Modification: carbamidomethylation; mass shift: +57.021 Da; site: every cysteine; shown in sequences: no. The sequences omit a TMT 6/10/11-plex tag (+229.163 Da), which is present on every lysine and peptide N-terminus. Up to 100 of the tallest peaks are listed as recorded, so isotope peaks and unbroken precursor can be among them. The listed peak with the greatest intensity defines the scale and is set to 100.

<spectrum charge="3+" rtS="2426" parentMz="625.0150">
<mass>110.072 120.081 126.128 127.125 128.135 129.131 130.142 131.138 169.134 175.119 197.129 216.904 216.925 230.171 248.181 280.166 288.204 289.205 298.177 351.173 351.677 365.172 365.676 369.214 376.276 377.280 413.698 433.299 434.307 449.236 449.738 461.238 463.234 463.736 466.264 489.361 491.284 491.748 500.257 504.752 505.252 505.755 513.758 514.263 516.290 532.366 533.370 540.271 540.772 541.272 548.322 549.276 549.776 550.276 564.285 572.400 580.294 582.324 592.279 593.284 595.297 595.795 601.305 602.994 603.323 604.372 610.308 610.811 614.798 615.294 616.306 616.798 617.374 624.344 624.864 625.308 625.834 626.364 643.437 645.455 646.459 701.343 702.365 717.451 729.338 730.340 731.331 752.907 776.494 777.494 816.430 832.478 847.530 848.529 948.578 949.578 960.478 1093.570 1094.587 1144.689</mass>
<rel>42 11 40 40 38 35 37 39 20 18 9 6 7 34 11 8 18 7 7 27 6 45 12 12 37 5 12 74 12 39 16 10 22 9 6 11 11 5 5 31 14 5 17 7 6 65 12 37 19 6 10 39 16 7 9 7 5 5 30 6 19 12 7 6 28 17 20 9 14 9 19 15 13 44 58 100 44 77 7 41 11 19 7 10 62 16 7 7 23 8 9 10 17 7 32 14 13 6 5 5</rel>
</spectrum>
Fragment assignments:
ion	m/z
y1+ +K	376.276
y2+ +G	433.299
y3+ +V	532.366
y4+ +L	645.455
y5+ +M	776.494
y6+ +A	847.530
y7+ +T	948.578
y9+ +PV	1144.689
b2+ +AC	461.238
b3+ +M	592.279
b4+ +H	729.338
b4++	365.172
b5++ +P	413.698
b6++ +V	463.234
b7++ +T	513.758
b8++ +A	549.276
b9++ +M	614.798
b7-H2O++	504.752
b8-H2O++	540.271
a3+	564.285
a4+	701.343
internal-PV-CO	169.134
internal-PV	197.129
internal-PVT-H2O	280.166
internal-PVT	298.177
internal-PVTA	369.214
internal-PVTAM	500.257
immonium H	110.072
whole tag	230.171
reporter ion	126.128
reporter ion	127.125
reporter ion	128.135
reporter ion	129.131
reporter ion	130.142
reporter ion	131.138
b4++ isotope	365.676
y1+ isotope	377.280
y2+ isotope	434.307
b6++ isotope	463.736
b7-H2O++ isotope	505.252
b7-H2O++ 2nd isotope	505.755
b7++ isotope	514.263
y3+ isotope	533.370
b8-H2O++ isotope	540.772
b8-H2O++ 2nd isotope	541.272
b8++ isotope	549.776
b8++ 2nd isotope	550.276
b3+ isotope	593.284
b9++ isotope	615.294
y4+ isotope	646.459
b4+ isotope	730.340
y5+ isotope	777.494
y6+ isotope	848.529
y7+ isotope	949.578
Likeliest peptide: ACMHPVTAMLVGK, near certain, 99%
Formula: C76[13C]8H143N19[15N]2O20S3 | Calculated monoisotopic mass: 1872.0189 Da | Precursor mass error: +2.3 ppm | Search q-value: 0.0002 | From protein: Leukotriene A-4 hydrolase (Lta4h, P30349) | Location: 594-606 | Measured neutral mass: 1872.023 Da | Order taken from the database: A1-C2

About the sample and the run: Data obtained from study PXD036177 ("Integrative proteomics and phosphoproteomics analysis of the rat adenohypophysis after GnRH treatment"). The sample originates from Rattus norvegicus. The sample: material: adenohypophysis; multiplexed conditions: negative control and GnRH (gonadorelin) treated. Peptides were generated by digestion with trypsin. Fragmentation by HCD; spectra measured on Q Exactive HF.